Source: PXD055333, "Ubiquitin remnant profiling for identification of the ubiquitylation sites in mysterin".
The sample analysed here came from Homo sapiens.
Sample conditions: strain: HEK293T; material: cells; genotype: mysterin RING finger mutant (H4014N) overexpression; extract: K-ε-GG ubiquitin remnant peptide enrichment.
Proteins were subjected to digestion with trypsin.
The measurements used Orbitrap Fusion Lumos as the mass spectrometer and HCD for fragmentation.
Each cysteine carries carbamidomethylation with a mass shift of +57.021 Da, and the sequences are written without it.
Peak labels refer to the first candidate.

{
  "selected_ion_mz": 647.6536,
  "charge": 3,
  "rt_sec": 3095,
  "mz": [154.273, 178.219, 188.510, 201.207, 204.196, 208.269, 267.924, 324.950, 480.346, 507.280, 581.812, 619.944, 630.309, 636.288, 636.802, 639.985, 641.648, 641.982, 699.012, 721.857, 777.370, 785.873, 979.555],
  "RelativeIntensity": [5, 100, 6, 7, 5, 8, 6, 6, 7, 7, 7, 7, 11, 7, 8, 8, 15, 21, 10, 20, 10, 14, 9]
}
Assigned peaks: 636.802: y9(2+); 721.857: y11(2+) +GI; 785.873: y12(2+) +Q; 777.370: y12-17(2+); 641.648: precursor-18(3+); 641.982: precursor-17(3+)
Proposed peptide: QK[+114.0429]QGIYEEYEDIRR
Conf.: about even, 60%